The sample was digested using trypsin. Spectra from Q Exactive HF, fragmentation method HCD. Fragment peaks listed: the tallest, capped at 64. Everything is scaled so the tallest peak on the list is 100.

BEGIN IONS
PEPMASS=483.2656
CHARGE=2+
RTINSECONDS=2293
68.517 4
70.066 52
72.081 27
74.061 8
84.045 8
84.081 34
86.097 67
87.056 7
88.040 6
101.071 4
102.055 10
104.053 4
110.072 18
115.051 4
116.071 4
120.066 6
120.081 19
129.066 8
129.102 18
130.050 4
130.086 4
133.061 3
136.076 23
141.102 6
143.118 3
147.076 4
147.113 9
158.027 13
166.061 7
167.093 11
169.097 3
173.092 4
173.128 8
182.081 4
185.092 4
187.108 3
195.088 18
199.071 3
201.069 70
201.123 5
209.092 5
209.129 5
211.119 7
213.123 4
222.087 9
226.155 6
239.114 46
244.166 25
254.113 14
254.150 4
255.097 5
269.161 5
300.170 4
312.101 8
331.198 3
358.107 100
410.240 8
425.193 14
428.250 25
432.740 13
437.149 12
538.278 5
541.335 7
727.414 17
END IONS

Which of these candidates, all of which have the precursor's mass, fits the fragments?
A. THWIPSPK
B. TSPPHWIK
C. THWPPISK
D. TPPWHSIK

Which one? A, THWIPSPK. Matched b and y ions stand at 10 for A, 2 for B, 6 for C and 2 for D.

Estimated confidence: confident
Fragment matches:
m/z 70.07: P immonium
m/z 74.06: a1
m/z 84.08: K-17 immonium
m/z 86.10: L/I immonium
m/z 110.07: H immonium
m/z 129.10: y1-18
m/z 130.09: y1-17
m/z 147.11: y1
m/z 211.12: a2
m/z 226.16: y2-18
m/z 239.11: b2
m/z 244.17: y2
m/z 331.20: y3
m/z 410.24: y4-18
m/z 425.19: b3
m/z 428.25: y4
m/z 432.74: y7^2
m/z 538.28: b4
m/z 541.34: y5
m/z 727.41: y6